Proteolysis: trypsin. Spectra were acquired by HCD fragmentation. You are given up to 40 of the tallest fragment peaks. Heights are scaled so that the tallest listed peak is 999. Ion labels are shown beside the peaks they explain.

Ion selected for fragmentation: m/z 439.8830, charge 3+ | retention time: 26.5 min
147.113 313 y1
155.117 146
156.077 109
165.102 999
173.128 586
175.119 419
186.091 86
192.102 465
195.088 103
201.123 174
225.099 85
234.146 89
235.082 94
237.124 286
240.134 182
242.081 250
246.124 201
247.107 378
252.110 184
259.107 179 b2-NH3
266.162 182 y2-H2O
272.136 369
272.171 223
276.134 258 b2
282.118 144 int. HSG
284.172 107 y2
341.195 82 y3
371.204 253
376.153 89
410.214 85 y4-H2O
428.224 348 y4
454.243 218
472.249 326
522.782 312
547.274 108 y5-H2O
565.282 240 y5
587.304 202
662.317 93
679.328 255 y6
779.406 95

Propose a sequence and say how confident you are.
FQYTVNHSGHK
Certainty: 0.99

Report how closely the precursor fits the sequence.
m/z calculated: 439.8827. Resulting error: +0.7 ppm.

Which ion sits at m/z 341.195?
That peak, m/z 341.195, is y3: the last 3 residues (GHK), charge 1+.

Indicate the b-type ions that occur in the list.
b2.

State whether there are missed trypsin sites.
There are none.